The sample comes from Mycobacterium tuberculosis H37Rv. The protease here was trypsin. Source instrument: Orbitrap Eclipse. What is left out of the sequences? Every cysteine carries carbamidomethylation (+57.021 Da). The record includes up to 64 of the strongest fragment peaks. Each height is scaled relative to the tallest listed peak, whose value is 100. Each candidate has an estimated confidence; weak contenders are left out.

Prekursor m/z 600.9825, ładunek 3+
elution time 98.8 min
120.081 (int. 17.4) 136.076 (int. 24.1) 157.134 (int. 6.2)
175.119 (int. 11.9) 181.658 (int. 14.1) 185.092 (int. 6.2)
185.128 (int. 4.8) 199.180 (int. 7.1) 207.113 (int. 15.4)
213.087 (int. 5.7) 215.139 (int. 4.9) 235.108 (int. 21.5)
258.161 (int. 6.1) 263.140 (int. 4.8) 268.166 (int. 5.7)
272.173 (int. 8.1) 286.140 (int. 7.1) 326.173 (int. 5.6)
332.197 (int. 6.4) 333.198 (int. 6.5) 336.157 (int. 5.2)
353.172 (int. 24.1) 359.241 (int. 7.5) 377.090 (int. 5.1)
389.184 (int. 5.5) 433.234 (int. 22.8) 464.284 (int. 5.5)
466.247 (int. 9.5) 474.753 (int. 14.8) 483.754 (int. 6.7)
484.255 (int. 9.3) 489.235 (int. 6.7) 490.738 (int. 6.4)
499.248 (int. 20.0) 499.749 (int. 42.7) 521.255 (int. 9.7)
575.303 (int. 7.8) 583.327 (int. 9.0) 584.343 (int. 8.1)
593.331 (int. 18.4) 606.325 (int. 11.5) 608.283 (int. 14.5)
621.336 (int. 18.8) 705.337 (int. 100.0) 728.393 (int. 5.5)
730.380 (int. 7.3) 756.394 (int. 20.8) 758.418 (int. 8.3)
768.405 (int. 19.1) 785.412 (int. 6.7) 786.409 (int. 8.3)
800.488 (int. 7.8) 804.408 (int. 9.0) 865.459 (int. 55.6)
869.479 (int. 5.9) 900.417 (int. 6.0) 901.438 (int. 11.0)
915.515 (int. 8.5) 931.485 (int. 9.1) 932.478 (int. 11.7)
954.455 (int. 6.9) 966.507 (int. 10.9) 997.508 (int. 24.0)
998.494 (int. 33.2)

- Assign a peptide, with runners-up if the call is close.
  PGLPVEYLQVPSASMGR - 0.99

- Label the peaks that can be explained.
  175.119 y1 +R, 521.255 y5, 608.283 y6 +S, 705.337 y7 +P, 353.172 y7++, 804.408 y8 +V, 268.166 b3 +PGL, 464.284 b5 +PV, 593.331 b6 +E, 756.394 b7 +Y, 869.479 b8 +L, 326.173 int. PVE, 489.235 int. PVEY, 730.380 int. PVEYLQ, 136.076 imm. Y